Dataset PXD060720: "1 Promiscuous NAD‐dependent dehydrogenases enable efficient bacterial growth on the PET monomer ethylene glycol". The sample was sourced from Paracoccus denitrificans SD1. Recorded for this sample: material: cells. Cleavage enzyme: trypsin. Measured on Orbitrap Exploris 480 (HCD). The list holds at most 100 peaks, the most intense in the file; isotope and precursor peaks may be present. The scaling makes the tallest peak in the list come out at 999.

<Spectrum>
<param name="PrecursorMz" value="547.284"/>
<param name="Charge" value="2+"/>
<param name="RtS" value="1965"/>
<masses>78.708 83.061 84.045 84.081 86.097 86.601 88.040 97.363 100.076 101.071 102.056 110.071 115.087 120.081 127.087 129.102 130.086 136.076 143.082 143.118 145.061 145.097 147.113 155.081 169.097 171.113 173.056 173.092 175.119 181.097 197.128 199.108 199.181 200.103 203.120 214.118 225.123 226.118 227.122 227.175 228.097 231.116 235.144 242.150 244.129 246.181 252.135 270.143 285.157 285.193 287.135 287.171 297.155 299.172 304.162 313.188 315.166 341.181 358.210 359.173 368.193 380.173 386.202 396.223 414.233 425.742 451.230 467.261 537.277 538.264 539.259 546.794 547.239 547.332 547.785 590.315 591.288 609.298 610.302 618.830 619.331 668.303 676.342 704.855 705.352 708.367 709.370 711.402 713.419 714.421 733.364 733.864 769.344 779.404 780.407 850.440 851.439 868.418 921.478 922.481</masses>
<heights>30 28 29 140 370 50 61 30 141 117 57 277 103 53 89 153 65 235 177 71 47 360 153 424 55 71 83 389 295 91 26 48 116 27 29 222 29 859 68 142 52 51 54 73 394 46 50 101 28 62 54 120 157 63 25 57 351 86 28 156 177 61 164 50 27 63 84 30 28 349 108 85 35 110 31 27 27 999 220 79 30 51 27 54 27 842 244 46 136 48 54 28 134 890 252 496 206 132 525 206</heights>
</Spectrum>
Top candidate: ATAAAVASFER [99%]
Calculated mass: 1092.5564 Da; Precursor neutral mass: 1092.553 Da; Order not shown by the fragments: A1-T2
Assignments: {"84.045": "E-H2O immonium", "102.056": "E immonium", "115.087": "int AA-CO", "120.081": "F immonium", "143.082": "int AA", "143.118": "int AV-CO", "145.097": "a2", "155.081": "b2-H2O", "171.113": "int AV", "173.092": "b2", "175.119": "y1", "214.118": "int AAA", "226.118": "b3-H2O", "227.122": "b3-H2O isotope", "242.150": "int AAV", "244.129": "b3", "287.135": "y2-NH3", "287.171": "a4", "297.155": "b4-H2O", "304.162": "y2", "313.188": "int AAAV", "315.166": "b4", "358.210": "a5", "368.193": "b5-H2O", "386.202": "b5", "451.230": "y3", "467.261": "b6-H2O", "538.264": "y4", "591.288": "y5-H2O", "609.298": "y5", "610.302": "y5 isotope", "708.367": "y6", "709.370": "y6 isotope", "779.404": "y7", "780.407": "y7 isotope", "850.440": "y8", "851.439": "y8 isotope", "921.478": "y9", "922.481": "y9 isotope"}
Probable co-eluting peptide: LLVTESGGYR, 2+, precursor 547.79. Ions: b2 227.175, y5 539.259, y6 668.303, y7 769.344, y8 868.418